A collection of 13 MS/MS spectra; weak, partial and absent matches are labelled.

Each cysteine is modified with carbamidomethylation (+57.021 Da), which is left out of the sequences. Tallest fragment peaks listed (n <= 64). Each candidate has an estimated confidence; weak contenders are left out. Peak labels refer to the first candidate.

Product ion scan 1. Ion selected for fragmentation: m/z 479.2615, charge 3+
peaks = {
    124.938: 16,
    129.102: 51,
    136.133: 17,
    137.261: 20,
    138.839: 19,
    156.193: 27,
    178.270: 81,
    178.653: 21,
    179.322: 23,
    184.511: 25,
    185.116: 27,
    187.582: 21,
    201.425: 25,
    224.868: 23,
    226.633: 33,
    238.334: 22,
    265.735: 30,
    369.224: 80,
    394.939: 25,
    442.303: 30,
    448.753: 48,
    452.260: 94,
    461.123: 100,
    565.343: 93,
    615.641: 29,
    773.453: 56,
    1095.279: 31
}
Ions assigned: none
Interpretation: unidentified

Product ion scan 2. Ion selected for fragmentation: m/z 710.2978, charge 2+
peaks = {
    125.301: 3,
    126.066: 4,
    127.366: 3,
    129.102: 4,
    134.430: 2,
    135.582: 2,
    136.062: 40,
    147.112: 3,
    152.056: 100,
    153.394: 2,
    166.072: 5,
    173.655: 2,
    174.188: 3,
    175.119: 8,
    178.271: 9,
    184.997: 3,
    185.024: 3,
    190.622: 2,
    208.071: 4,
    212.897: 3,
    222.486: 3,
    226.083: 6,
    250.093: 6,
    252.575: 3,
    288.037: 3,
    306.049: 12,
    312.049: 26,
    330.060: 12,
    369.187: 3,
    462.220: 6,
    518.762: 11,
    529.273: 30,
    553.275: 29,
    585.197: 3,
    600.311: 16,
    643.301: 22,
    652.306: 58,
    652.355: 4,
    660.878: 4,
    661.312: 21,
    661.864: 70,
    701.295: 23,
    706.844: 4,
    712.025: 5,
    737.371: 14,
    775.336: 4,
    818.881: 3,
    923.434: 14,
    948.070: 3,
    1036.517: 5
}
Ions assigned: {"y1": 175.119, "y7 2+": 369.187, "y9 2+": 462.220, "y10 2+": 518.762, "y5": 529.273, "y11-H3PO4 2+": 553.275, "y6": 600.311, "parent-H3PO4 2+": 661.312, "parent-H2O 2+": 701.295, "y7": 737.371, "y9": 923.434, "y10": 1036.517}
Interpretation: ESS(+79.97)IGEHAPGAER [0.85]; else ES(+79.97)SIGEHAPGAER [0.15]
Precursor error: -1.2 ppm
Explained intensity: 28%
Order taken from the database: E1-S3, G5-E6, P9-E12

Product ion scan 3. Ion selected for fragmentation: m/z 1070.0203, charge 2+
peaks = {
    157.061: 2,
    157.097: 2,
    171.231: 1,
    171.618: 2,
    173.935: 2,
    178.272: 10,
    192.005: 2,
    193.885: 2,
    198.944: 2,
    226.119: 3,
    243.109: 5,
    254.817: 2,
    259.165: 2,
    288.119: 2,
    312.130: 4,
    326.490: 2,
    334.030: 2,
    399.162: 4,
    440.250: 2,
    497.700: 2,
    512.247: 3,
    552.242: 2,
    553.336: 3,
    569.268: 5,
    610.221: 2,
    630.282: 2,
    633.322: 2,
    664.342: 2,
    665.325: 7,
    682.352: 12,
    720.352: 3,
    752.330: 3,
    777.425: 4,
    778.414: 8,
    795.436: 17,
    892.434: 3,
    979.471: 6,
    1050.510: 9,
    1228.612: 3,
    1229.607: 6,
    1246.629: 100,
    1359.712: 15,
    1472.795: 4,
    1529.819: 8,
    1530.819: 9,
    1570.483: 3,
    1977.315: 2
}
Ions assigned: {"b2": 243.109, "b3-H3PO4": 312.130, "b4-H3PO4": 399.162, "b5-H3PO4": 512.247, "b6-H3PO4": 569.268, "b5": 610.221, "y6": 633.322, "b7-H3PO4": 682.352, "y7": 720.352, "b8-H3PO4": 795.436, "y9": 892.434, "y10": 979.471, "y11": 1050.510, "y13-H2O": 1228.612, "y13": 1246.629, "y14": 1359.712, "y15": 1472.795, "y16": 1529.819, "y16 M+1": 1530.819}
Interpretation: NQS(+79.97)SLGLIPVASATSNTSSPK [0.75]; else NQSS(+79.97)LGLIPVASATSNTSSPK [0.25]

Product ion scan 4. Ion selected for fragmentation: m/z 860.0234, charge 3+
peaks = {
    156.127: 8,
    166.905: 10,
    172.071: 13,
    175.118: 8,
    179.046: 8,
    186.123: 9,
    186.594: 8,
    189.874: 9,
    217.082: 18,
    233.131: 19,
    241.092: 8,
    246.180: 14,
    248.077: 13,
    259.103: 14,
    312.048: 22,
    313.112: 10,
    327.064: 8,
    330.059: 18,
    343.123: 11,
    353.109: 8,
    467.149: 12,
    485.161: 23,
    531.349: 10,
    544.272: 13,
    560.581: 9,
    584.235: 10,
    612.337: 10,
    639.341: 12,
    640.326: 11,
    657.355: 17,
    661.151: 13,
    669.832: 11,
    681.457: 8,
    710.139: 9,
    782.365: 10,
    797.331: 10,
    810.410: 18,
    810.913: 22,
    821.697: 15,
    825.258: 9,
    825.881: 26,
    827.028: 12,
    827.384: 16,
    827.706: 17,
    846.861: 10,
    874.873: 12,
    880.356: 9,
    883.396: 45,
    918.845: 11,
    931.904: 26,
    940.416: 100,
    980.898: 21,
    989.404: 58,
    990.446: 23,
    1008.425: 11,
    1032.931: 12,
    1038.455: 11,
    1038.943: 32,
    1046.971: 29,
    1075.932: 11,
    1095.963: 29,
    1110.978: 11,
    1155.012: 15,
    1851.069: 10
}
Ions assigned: none
Interpretation: unknown

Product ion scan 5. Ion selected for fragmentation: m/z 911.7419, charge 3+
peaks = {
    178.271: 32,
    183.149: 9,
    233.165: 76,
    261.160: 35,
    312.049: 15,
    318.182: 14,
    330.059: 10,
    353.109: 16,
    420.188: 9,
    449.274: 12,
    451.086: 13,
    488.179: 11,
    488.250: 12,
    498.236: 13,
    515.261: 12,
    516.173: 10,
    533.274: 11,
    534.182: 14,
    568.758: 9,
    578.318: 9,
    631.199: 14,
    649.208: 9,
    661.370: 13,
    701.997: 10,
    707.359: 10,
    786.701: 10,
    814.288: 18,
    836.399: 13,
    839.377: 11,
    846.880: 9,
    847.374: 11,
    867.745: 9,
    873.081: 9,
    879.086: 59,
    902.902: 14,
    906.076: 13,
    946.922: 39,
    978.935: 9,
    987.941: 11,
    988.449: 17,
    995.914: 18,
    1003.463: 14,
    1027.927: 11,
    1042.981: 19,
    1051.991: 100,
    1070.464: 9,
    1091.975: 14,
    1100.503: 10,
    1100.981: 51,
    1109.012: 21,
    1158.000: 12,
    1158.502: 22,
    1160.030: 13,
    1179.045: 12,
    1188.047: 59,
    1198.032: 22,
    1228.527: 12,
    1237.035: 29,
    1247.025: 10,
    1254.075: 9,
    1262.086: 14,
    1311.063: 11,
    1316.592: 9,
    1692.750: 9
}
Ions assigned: none
Interpretation: unknown

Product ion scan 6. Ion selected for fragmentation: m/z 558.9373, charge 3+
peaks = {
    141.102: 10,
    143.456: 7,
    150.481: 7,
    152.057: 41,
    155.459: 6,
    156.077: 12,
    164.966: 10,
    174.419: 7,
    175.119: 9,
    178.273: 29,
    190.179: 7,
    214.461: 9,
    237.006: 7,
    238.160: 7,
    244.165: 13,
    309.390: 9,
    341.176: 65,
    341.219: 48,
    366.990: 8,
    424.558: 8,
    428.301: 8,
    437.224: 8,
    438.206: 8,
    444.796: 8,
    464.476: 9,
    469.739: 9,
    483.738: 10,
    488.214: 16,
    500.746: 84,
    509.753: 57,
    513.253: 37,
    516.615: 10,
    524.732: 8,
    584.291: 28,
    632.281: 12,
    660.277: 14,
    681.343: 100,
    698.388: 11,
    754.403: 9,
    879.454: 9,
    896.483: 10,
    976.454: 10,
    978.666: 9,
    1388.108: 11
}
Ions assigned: none
Interpretation: none found

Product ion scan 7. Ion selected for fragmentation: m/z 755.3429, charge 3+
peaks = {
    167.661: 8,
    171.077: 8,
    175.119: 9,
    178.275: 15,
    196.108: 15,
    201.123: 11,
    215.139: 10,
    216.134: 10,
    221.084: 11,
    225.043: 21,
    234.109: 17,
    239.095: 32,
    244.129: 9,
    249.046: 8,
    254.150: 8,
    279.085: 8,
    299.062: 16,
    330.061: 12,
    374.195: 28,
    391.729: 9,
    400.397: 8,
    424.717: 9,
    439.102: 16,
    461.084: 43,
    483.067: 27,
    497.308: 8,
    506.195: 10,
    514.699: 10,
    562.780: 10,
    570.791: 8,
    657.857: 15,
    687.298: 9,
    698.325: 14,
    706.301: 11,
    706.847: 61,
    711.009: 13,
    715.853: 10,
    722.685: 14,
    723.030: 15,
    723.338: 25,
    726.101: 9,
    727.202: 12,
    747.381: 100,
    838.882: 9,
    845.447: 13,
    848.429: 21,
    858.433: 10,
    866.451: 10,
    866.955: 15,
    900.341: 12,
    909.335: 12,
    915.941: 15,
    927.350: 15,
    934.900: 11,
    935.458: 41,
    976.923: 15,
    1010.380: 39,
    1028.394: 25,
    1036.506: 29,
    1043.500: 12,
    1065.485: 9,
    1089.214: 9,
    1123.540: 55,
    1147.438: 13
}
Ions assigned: none
Interpretation: none found

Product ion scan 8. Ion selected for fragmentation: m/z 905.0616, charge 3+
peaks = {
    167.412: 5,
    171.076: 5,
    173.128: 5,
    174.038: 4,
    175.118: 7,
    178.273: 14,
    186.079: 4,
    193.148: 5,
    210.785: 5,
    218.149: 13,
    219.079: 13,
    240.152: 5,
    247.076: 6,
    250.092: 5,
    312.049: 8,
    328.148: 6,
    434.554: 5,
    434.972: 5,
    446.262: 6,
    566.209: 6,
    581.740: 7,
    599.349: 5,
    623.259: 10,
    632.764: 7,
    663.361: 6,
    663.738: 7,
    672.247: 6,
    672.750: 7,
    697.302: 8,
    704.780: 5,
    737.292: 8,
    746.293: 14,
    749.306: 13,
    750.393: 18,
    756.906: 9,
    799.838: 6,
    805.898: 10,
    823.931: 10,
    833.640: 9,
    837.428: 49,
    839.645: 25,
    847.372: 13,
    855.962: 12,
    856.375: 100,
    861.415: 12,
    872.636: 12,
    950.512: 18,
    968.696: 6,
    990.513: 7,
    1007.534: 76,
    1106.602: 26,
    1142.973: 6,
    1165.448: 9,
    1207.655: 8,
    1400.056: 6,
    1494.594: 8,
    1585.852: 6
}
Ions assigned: none
Interpretation: not identified

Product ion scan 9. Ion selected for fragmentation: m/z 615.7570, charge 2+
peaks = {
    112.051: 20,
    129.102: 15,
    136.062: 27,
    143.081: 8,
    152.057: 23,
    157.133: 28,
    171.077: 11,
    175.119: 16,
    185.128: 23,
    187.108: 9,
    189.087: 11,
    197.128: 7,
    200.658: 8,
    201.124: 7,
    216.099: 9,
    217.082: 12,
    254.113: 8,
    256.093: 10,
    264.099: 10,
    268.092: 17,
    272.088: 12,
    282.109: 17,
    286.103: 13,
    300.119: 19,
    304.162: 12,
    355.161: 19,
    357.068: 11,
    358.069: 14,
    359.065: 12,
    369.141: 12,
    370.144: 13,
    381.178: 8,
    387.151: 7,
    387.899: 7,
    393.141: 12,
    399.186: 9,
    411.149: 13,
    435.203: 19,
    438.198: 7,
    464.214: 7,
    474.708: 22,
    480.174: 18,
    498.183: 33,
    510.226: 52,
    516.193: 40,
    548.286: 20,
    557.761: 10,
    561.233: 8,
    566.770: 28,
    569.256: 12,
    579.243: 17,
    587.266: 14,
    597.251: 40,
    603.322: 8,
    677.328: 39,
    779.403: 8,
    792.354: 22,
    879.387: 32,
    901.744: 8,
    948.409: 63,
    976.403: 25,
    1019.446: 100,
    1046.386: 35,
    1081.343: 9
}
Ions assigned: {"a2": 157.133, "y1": 175.119, "b2": 185.128, "y2": 304.162, "y3": 435.203, "y8-H3PO4 2+": 474.708, "y9-H3PO4 2+": 510.226, "y4": 548.286, "parent-H3PO4 2+": 566.770, "y5": 677.328, "y6": 792.354, "y7": 879.387, "y8-H3PO4": 948.409, "y9-H3PO4": 1019.446, "y8": 1046.386}
Interpretation: IAS(+79.97)SDELMER [0.95]; else IASS(+79.97)DELMER [0.05]
Precursor error: -0.4 ppm
Explained intensity: 43%
Order taken from the database: I1-A2

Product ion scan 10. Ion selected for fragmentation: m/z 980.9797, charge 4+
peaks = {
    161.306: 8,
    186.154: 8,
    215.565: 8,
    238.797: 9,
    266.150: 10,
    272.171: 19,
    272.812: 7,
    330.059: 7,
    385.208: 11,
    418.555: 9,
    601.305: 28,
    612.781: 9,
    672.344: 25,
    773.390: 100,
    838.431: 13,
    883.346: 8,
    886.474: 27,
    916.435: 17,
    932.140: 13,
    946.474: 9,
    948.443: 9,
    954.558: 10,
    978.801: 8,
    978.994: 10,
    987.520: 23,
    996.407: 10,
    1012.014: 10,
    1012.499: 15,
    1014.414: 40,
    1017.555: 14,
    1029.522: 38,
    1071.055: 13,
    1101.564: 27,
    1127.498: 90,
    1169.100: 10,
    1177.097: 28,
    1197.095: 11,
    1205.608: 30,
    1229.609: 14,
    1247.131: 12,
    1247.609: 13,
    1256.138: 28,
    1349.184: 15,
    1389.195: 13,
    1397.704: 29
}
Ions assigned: none
Interpretation: no reliable match

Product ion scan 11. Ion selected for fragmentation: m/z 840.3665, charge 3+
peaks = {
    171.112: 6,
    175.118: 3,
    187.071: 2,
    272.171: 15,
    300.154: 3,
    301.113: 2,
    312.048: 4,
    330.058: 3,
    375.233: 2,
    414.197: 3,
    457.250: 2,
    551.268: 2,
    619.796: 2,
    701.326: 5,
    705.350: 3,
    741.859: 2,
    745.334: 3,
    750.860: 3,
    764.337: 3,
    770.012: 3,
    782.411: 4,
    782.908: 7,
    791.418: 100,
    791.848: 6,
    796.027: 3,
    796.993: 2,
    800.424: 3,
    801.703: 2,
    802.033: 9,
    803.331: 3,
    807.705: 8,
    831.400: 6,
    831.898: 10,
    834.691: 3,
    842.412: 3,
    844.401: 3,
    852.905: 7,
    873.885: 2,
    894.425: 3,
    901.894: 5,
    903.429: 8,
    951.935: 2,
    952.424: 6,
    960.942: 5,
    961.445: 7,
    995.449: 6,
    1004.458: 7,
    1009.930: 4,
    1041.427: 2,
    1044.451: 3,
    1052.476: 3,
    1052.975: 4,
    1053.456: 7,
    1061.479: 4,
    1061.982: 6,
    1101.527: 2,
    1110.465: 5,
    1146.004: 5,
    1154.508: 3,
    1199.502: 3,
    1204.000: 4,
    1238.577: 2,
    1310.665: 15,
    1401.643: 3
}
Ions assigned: {"b2": 171.112, "y1": 175.118, "b3": 300.154, "int. GEN": 301.113, "y3": 375.233, "b4": 414.197, "y11-H3PO4 2+": 551.268, "y12-H3PO4 2+": 619.796, "y13-H3PO4 2+": 701.326, "y7-H3PO4": 705.350, "y14-H3PO4 2+": 750.860, "y7": 803.331, "parent-H3PO4 3+": 807.705, "parent-NH3 3+": 834.691, "y8-H3PO4": 842.412, "y16-H3PO4 2+": 852.905, "y16 2+": 901.894, "y17-H3PO4 2+": 903.429, "y17 2+": 952.424, "y18-H3PO4 2+": 960.942, "y18-H3PO4 2+ M+1": 961.445, "y19-H3PO4 2+": 1004.458, "y18 2+": 1009.930, "y9": 1041.427, "y19 2+": 1053.456, "y20-H3PO4 2+": 1061.479, "y20-H3PO4 2+ M+1": 1061.982, "y11-H3PO4": 1101.527, "y20 2+": 1110.465, "y22-H3PO4 2+": 1154.508, "y11": 1199.502, "y12-H3PO4": 1238.577, "y13-H3PO4": 1401.643}
Interpretation: LGENSDTGFVYHSATHS(+79.97)SSSLSR [0.30]; else LGENSDTGFVYHSATHSS(+79.97)SSLSR [0.25]; else LGENSDTGFVYHSATHSSSS(+79.97)LSR [0.20]; else LGENSDTGFVYHSATHSSS(+79.97)SLSR [0.20]

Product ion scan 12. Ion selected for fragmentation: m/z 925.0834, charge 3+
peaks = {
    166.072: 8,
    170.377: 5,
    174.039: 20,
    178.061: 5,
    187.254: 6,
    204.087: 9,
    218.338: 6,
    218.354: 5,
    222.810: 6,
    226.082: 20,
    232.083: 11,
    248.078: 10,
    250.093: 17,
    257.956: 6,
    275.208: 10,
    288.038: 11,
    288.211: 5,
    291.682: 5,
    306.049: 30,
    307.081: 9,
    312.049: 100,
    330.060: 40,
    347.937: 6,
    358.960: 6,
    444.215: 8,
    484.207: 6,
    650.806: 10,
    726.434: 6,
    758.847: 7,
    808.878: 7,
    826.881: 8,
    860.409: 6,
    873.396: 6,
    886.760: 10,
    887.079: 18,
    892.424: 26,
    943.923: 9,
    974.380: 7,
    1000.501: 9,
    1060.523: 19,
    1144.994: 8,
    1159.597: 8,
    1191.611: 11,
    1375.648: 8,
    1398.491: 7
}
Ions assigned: none
Interpretation: unassigned

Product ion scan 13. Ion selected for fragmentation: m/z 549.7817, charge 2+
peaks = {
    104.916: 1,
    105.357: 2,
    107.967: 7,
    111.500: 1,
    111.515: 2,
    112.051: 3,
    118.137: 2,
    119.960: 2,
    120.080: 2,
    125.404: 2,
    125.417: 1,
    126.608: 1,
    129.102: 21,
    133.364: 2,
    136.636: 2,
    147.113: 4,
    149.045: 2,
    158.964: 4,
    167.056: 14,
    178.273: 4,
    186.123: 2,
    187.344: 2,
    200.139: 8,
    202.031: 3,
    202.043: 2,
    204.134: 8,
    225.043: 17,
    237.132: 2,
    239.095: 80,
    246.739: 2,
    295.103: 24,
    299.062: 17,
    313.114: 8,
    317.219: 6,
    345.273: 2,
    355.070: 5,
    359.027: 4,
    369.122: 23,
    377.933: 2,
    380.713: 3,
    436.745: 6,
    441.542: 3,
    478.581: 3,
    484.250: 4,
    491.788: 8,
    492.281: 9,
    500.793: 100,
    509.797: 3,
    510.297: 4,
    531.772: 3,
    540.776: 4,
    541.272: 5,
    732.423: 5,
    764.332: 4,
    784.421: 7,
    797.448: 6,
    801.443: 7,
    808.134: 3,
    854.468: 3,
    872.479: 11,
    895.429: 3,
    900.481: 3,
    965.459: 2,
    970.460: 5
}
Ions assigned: {"y1-H2O": 129.102, "y1": 147.113, "y2-H2O": 186.123, "b2": 200.139, "y2": 204.134, "y3": 317.219, "y9-H3PO4 2+": 436.745, "parent-H3PO4 2+": 500.793, "parent-H2O 2+": 540.776, "parent-NH3 2+": 541.272, "y7": 732.423, "b7-H2O": 764.332, "b8-H3PO4": 797.448, "y8-H3PO4": 801.443, "b9-H3PO4": 854.468, "y9-H3PO4": 872.479, "b8": 895.429, "y9": 970.460}
Interpretation: KAS(+79.97)ASKEIGK [0.95]
Precursor error: +0.6 ppm
Explained intensity: 41%
Order taken from the database: A4-E7

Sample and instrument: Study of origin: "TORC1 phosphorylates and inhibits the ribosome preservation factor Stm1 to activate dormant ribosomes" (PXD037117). The study covers Saccharomyces cerevisiae and Homo sapiens. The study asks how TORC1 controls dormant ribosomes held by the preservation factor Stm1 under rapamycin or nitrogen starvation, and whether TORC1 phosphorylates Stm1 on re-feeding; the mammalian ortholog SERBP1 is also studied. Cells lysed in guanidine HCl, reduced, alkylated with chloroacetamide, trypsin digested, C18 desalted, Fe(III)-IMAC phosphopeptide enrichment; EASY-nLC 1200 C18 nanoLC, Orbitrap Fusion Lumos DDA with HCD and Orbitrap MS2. Run on Orbitrap Fusion Lumos.